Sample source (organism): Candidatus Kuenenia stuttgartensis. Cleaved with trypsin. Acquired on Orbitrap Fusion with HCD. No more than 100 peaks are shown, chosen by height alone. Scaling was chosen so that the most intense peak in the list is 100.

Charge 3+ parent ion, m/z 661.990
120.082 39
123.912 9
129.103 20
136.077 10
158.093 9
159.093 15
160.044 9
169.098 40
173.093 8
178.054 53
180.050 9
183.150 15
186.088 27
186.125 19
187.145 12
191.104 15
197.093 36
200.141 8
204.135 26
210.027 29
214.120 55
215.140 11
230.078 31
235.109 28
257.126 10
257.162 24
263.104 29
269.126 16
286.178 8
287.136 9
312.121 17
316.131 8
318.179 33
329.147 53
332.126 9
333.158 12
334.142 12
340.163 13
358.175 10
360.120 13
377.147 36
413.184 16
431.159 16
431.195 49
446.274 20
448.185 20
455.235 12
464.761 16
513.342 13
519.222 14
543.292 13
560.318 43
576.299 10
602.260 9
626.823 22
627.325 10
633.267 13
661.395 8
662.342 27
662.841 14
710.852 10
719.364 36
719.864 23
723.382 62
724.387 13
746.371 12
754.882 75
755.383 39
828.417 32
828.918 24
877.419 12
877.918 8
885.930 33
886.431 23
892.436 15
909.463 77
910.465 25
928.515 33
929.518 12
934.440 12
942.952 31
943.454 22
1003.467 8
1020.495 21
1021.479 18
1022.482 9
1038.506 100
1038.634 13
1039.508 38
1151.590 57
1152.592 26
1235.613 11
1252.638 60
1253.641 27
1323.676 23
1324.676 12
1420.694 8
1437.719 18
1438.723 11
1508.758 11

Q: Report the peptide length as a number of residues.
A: A total of 17 residues.

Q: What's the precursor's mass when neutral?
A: The value is 1982.948 Da, the product of (m/z − 1.00728) and 3.

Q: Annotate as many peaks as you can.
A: 204.14: y2 +GK, 318.18: y3 +N, 446.27: y4 +K, 560.32: y5 +N, 723.38: y6 +Y, 909.46: y7 +W, 455.24: y7^2, 1038.51: y8 +E, 1151.59: y9 +I, 576.30: y9^2, 1252.64: y10 +T, 626.82: y10^2, 1323.68: y11 +A, 1437.72: y12 +N, 719.36: y12^2, 1508.76: y13 +A, 754.88: y13^2, 828.42: y14^2 +F, 885.93: y15^2 +D, 942.95: y16^2 +N, 214.12: b2 +VN, 329.15: b3 +D, 129.10: y1-H2O, 543.29: y5-NH3, 892.44: y7-NH3, 1020.50: y8-H2O, 1021.48: y8-NH3, 1235.61: y10-NH3, 1420.69: y12-NH3, 710.85: y12-NH3^2, 746.37: y13-NH3^2, 877.42: y15-NH3^2, 934.44: y16-NH3^2, 197.09: b2-NH3, 312.12: b3-NH3, 186.13: a2, 158.09: internal AN-CO, 173.09: internal AT, 186.09: internal AN, 187.15: internal TI-CO, 215.14: internal TI, 230.08: internal ND, 235.11: internal DF-CO, 257.13: internal ANA, 263.10: internal DF, 269.13: internal NAT-H2O, 286.18: internal ATI, 287.14: internal NAT, 316.13: internal EW, 333.16: internal FAN, 334.14: internal DFA, 358.18: internal ANAT, 377.15: internal NDF, 448.19: internal NDFA, 120.08: F immonium, 136.08: Y immonium, 159.09: W immonium, 627.33: y10^2+i, 719.86: y12^2+i, 724.39: y6+i, 755.38: y13^2+i, 828.92: y14^2+i, 877.92: y15-NH3^2+i, 886.43: y15^2+i, 910.47: y7+i, 943.45: y16^2+i, 1022.48: y8-NH3+i, 1039.51: y8+i, 1152.59: y9+i, 1253.64: y10+i, 1324.68: y11+i, 1438.72: y12+i

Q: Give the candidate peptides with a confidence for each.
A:
  VNDFANATIEWYNKNGK (prob. 99%)